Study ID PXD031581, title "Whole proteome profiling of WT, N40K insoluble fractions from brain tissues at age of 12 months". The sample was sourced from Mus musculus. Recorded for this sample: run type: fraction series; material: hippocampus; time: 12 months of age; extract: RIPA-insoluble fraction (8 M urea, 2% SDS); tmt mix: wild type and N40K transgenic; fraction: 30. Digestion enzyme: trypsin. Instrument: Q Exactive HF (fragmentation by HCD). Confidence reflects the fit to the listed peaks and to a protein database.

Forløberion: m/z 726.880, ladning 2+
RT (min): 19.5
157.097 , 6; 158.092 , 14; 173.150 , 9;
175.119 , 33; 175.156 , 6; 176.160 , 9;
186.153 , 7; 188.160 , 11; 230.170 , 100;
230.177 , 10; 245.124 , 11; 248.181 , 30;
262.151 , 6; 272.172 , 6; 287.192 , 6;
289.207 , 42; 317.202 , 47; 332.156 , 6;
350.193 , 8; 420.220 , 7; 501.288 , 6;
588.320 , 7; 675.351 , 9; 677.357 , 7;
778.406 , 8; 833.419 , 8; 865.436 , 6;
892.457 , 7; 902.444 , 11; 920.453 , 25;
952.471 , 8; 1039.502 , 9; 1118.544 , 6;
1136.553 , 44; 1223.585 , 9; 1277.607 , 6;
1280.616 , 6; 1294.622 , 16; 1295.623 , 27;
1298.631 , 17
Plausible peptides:
1. (+229.16)-SPSSSTGSIASSR (prob. 99%)
Molecular formula: C55[13C]4H102N17[15N]O24
Theoretical neutral mass: 1451.7419 Da
Explained intensity: 69%
Bonds covered: 11 of 12
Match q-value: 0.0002
Protein match: Disintegrin and metalloproteinase domain-containing protein 22 (Adam22, Q9R1V6)
Measured neutral mass: 1451.745 Da
Explained peaks: 175.119: y1; 262.151: y2; 420.220: y4; 677.357: y7; 778.406: y8; 865.436: y9; 952.471: y10; 1039.502: y11; 1136.553: y12; 317.202: b1; 501.288: b3; 588.320: b4; 675.351: b5; 833.419: b7; 920.453: b8; 158.092: y1-NH3; 245.124: y2-NH3; 332.156: y3-NH3; 1118.544: y12-H2O; 902.444: b8-H2O; 289.207: a1; 892.457: a8; 230.170: cleaved tag